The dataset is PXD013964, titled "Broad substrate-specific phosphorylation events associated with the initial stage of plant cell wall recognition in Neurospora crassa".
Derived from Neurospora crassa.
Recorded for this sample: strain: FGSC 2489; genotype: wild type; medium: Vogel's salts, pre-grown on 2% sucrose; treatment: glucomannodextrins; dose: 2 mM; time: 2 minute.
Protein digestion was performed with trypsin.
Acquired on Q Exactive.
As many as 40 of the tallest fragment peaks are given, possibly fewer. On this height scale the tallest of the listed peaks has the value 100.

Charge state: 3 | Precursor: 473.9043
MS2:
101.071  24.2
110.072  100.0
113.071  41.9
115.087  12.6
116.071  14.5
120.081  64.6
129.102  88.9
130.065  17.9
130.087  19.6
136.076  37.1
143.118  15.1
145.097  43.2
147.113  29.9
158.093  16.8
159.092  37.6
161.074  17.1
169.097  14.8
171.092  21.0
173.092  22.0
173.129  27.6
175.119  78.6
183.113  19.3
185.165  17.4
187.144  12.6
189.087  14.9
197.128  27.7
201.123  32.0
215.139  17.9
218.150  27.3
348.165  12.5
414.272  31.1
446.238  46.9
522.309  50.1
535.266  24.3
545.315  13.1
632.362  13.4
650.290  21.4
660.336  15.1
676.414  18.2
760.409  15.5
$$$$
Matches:
1. KLWENVDTQMR - probable
PTMs: none
Molecular formula: C61H98N18O19S
Source protein: Tyrosine--tRNA ligase, mitochondrial (cyt-18, P12063)
Assignments: {"Imm-Q": 101.071, "y1-NH3": 158.093, "Imm-W": 159.092, "y1": 175.119, "y4": 535.266, "y5": 650.290}